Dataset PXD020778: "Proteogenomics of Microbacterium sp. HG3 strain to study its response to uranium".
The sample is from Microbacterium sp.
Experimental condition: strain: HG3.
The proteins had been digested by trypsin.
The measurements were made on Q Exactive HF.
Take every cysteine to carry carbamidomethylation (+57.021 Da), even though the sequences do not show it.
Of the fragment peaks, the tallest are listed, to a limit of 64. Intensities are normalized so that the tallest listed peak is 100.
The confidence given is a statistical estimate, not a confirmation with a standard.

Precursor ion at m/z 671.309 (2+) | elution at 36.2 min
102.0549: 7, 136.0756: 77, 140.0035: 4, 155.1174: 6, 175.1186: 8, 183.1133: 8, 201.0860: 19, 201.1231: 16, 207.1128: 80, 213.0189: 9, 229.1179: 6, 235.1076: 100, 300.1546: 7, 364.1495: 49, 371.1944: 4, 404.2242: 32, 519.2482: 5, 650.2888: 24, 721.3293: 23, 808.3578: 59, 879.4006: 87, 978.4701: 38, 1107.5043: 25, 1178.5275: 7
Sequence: YAEVASAMDAASR
Probability: 0.99
Also possible: none close
Chemical formula: C55H88N16O21S; Monoisotopic mass: 1340.6031 Da; Matched intensity: 96%; Backbone bonds with an ion: 10 of 12; Measured neutral mass: 1340.603 Da; Order not fixed by the main ion series: A10-S12
Fragment ions:
Imm-E	102.0549
Imm-Y	136.0756
y1	175.1186
internal-AE	201.0860
internal-EV-28	201.1231
a2	207.1128
internal-EV	229.1179
b2	235.1076
internal-AEV	300.1546
b3	364.1495
internal-AEVA	371.1944
y4	404.2242
y5	519.2482
y6	650.2888
y7	721.3293
y8	808.3578
y9	879.4006
y10	978.4701
y11	1107.5043
y12	1178.5275